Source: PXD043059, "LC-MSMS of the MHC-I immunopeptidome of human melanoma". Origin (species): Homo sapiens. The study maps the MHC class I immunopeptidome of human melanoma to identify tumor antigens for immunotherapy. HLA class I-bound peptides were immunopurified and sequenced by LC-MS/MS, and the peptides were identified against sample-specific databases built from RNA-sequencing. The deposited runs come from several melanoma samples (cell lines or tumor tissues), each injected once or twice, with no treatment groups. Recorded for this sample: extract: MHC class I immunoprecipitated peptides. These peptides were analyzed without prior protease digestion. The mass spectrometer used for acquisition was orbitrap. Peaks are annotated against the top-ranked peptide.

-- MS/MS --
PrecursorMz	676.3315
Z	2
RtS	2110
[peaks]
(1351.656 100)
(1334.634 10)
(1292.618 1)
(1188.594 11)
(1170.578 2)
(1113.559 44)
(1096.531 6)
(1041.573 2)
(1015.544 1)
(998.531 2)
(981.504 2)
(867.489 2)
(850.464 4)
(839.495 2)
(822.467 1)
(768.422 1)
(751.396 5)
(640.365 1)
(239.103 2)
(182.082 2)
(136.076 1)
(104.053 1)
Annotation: 182.082 -> y1 +Y, 239.103 -> y2 +G, 640.365 -> b5, 768.422 -> b6 +Q, 867.489 -> b7 +V, 998.531 -> b8 +M, 1113.559 -> b9 +D, 1170.578 -> b10 +G, 751.396 -> b6-NH3, 850.464 -> b7-NH3, 981.504 -> b8-NH3, 1096.531 -> b9-NH3, 839.495 -> a7, 1351.656 -> prec, 104.053 -> immonium M, 136.076 -> immonium Y
Proposed sequence: RVRNNQVMDGY
Estimated probability: 0.99
Mods: none; Chemical formula: C55H90N20O18S; Theoretical neutral mass: 1350.6463 Da; Error: +1.6 ppm; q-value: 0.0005; Order not fixed by the main ion series: R1-N5